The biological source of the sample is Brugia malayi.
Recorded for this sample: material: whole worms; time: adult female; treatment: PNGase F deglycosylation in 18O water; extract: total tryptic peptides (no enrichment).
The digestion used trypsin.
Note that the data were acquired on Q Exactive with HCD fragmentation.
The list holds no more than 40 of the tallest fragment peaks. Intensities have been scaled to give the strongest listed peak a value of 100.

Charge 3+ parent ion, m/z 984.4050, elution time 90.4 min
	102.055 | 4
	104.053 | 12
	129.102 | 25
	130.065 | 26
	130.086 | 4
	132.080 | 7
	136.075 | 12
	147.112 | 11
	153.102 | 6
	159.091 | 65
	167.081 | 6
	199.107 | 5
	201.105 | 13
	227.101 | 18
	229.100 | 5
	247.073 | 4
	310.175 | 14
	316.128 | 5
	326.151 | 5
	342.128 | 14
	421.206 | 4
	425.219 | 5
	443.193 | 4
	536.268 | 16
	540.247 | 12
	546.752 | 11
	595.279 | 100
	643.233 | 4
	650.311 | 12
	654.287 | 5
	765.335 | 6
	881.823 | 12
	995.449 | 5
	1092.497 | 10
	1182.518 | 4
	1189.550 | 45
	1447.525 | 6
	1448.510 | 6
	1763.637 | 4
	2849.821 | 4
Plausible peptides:
1) KPEDWDDEMDGEWEPPMVDNPEYK | 90%
PTMs: none
Molecular formula: C129H179N29O47S2
Theoretical neutral mass: 2950.1950 Da
Bonds covered: 9 of 23
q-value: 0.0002
Measured neutral mass: 2950.193 Da
Stretches of unproven order: K1-E12, W13-E14, M17-V18, P21-E22
Labelled peaks: 147.112 y1; 310.175 y2; 536.268 y4; 650.311 y5; 765.335 y6; 995.449 y8; 1092.497 y9; 546.752 y9++; 1189.550 y10; 595.279 y10++; 1447.525 b12; 881.823 b14++; 129.102 y1-H2O; 130.086 y1-NH3; 421.206 y3-H2O; 227.101 b4-NH3++; 201.105 internal PM-CO; 229.100 internal PM; 247.073 internal MD; 316.128 internal EW; 326.151 internal PPM; 342.128 internal PED; 425.219 internal PPMV; 443.193 internal PMVD; 540.247 internal PPMVD; 643.233 internal PEDWD; 654.287 internal PPMVDN; 102.055 imm E; 104.053 imm M; 136.075 imm Y; 159.091 imm W